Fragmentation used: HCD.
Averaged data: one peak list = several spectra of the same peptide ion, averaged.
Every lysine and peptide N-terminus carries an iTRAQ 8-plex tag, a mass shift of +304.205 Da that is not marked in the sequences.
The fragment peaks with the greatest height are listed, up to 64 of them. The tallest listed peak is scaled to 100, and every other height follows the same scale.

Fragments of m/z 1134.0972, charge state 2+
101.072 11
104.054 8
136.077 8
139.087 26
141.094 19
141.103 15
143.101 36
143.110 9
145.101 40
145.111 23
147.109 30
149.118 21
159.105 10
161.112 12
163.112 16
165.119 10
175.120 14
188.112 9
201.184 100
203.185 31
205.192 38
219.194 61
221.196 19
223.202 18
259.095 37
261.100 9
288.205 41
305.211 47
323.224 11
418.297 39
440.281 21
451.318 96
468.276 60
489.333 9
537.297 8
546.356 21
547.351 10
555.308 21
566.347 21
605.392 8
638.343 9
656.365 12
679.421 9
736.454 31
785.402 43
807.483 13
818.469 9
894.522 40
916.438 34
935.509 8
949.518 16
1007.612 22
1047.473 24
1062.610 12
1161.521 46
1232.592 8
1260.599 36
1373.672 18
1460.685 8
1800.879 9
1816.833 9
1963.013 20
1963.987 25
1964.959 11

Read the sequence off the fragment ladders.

The precursor, m/z 1134.0972 with charge state 2+, has neutral mass 2266.180 Da.

From a start of water plus a proton (19.018), the y ions read from the C-terminal end:
y1 451.318: +432.300 = K(+304.21)
y2 566.347: +115.029 = D
y3 679.421: +113.074 = L/I
y4 736.454: +57.033 = G
y5 807.483: +71.029 = A
y6 894.522: +87.039 = S
y7 1007.612: +113.090 = L/I
MH+ exceeds the last y ion by 1259.58, corresponding to an unread stretch

The b series is read from the N-terminus and starts from a proton (1.007):
b1 468.276: +467.269 = Y with the terminal +304.21
b2 555.308: +87.032 = S
b3 656.365: +101.057 = T
b4 785.402: +129.037 = E
b5 916.438: +131.036 = M
b6 1047.473: +131.035 = M
b7 1161.521: +114.048 = N
b8 1260.599: +99.078 = V
b9 1373.672: +113.073 = L/I
b10 1460.685: +87.013 = S

The matching sequence is YSTEMMNVISAGLDK, which has a calculated mass of 2266.180 Da. Caveat: nothing in these steps tells L from I.

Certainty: 99%
Peak labels:
m/z 451.32: y1+
m/z 566.35: y2+
m/z 679.42: y3+
m/z 736.45: y4+
m/z 807.48: y5+
m/z 894.52: y6+
m/z 1007.61: y7+
m/z 468.28: b1+
m/z 555.31: b2+
m/z 656.37: b3+
m/z 785.40: b4+
m/z 916.44: b5+
m/z 1047.47: b6+
m/z 1161.52: b7+
m/z 1260.60: b8+
m/z 1373.67: b9+
m/z 1460.69: b10+
m/z 1816.83: b14+
m/z 537.30: b2-H2O+
m/z 638.34: b3-H2O+
m/z 440.28: a1+
m/z 1232.59: a8+
m/z 104.05: Imm-M
m/z 136.08: Imm-Y
m/z 305.21: whole tag